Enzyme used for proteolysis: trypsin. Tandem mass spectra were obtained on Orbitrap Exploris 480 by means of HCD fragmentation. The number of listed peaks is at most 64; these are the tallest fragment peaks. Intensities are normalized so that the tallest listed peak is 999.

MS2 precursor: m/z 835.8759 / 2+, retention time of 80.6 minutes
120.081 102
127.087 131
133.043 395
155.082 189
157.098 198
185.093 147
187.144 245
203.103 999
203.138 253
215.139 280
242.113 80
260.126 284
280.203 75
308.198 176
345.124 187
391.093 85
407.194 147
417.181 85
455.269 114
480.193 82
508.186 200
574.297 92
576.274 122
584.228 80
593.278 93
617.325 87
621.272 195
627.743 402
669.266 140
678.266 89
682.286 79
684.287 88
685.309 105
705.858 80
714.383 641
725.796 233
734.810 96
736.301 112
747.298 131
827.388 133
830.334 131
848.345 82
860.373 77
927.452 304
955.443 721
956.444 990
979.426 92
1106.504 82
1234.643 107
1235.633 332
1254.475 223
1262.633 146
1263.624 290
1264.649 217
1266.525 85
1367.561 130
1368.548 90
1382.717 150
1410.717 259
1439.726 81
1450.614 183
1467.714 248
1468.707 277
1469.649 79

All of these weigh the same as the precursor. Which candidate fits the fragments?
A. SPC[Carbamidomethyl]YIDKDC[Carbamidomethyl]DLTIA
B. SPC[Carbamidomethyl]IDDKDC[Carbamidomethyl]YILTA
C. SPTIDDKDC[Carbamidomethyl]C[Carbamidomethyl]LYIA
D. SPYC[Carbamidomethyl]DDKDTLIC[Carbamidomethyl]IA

Candidate A: SPC[Carbamidomethyl]YIDKDC[Carbamidomethyl]DLTIA.

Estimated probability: 99%
Labelled peaks: 203.138 (y2); 185.093 (b2); 345.124 (b3); 508.186 (b4); 621.272 (b5); 736.301 (b6); 979.426 (b8); 1254.475 (b10); 627.743 (b10++); 1367.561 (b11); 684.287 (b11++); 734.810 (b12++); 1469.649 (y12-NH3); 1450.614 (b12-H2O); 725.796 (b12-H2O++); 157.098 (a2); 480.193 (a4); 593.278 (a5); 391.093 (internal-DC[Carbamidomethyl]D); 133.043 (immonium C(cam))